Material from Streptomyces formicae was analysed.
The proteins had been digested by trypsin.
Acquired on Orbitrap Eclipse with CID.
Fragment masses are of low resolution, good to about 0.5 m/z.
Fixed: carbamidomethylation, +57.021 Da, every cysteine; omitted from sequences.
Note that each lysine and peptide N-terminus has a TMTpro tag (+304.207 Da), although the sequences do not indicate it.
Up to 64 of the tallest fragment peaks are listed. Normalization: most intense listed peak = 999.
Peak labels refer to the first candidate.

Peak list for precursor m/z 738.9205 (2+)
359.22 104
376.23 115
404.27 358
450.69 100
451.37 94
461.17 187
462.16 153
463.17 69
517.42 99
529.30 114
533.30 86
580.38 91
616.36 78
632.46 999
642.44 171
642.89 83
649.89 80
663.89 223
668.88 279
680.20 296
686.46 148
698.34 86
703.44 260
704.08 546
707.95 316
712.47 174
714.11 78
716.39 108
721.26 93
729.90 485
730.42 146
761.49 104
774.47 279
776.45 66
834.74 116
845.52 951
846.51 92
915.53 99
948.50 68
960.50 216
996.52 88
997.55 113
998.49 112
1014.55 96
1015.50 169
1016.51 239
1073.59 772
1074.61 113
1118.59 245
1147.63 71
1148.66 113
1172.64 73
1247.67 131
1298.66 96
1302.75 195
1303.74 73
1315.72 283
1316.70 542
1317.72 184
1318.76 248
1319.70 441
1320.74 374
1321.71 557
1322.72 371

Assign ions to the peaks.
359.22	y3
376.23	a1
404.27	b1
517.42	b2
616.36	y6
632.46	b3
686.46	b4-NH3 or y7-NH3
703.44	y7 or b4
729.90	p-H2O++
774.47	y8 or b5
845.52	y9
846.51	y9 iso1
960.50	y10
1073.59	y11
1074.61	y11 iso1
1118.59	b9
1302.75	b11
1303.74	b11 iso1

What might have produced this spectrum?
VLDAASGAELAR
Estimated probability: 99%
Other contenders: -